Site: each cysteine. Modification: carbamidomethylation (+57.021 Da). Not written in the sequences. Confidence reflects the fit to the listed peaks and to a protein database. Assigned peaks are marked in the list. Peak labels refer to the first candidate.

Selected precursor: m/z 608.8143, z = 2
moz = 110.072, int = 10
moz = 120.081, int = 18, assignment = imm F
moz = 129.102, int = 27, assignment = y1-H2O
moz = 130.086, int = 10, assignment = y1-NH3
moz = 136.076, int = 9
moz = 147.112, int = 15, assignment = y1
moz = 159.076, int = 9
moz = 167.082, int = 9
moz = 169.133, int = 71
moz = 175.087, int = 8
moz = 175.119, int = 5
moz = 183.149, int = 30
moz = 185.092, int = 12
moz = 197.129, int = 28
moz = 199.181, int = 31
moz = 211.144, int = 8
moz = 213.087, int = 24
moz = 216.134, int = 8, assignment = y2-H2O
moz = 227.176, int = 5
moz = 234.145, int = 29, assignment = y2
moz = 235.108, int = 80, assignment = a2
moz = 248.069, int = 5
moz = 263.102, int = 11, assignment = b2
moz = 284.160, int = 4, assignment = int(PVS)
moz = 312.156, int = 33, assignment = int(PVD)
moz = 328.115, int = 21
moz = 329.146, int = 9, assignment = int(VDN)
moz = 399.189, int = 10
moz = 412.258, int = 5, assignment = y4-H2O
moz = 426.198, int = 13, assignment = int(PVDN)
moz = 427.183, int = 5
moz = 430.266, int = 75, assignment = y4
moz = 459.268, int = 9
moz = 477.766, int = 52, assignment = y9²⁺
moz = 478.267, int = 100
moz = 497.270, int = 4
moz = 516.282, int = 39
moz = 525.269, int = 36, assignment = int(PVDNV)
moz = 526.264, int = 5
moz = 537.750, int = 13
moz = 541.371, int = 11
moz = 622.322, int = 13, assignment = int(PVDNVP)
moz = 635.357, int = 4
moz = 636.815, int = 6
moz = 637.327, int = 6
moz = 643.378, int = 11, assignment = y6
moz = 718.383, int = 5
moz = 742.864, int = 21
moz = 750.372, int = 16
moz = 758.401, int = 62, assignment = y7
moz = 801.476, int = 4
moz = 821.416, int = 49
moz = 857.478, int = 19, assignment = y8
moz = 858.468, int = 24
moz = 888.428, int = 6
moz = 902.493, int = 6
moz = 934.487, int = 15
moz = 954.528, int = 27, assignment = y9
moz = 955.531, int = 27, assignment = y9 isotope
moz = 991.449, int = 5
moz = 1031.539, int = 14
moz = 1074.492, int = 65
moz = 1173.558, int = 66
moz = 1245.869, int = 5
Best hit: DFPVDNVPVSK
Conf.: confident
Modifications: none
Calculated mass: 1215.6136 Da
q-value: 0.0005
Precursor neutral mass: 1215.614 Da
Further peaks fit a co-eluting peptide: ILDPDVVGEEHYNVAR, 3+, precursor 609.31. Ions: y1 175.119, b2 227.176, y4 459.268, y7 888.428, y9 1074.492, y10 1173.558

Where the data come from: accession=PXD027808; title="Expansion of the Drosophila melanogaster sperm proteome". Sample: Drosophila melanogaster. Recorded for this sample: strain: w1118; material: sperm from seminal vesicles; time: 7 days old; medium: cornmeal medium. Enzyme used for proteolysis: trypsin. The instrument used was Q Exactive.